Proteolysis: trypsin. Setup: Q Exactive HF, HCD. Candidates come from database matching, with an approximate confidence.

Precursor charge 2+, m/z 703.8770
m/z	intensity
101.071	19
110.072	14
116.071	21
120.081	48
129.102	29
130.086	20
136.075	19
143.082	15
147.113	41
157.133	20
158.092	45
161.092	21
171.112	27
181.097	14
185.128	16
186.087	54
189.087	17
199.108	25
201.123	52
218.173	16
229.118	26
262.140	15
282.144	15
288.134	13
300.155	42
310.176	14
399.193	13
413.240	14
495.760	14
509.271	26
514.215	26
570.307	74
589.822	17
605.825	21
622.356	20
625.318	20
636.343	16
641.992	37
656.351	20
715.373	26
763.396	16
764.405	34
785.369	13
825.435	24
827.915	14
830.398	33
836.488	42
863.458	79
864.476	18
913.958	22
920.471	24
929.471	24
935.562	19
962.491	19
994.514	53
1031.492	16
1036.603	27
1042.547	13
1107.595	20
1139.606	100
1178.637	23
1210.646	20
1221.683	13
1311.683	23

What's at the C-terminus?
That is lysine (K).

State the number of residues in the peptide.
It contains 12 residues.

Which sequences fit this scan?
EVALMVQERFGK, probability 0.99

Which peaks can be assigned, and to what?
- y1, 147.113
- y5, 636.343
- y6, 764.405
- y8, 994.514
- y9, 1107.595
- y10, 1178.637
- y10++, 589.822
- b2, 229.118
- b3, 300.155
- b4, 413.240
- y1-H2O, 129.102
- y1-NH3, 130.086
- b3-H2O, 282.144
- a2, 201.123
- Imm-Q, 101.071
- Imm-F, 120.081
Probable co-eluting peptide: STPTAEDVTAPLVDERAPDK/3 at m/z 704.69, with b2 189.087, y2 262.140, y6 715.373, y7 830.398, y8 929.471, y9 1042.547, y10 1139.606, y11 1210.646, y12 1311.683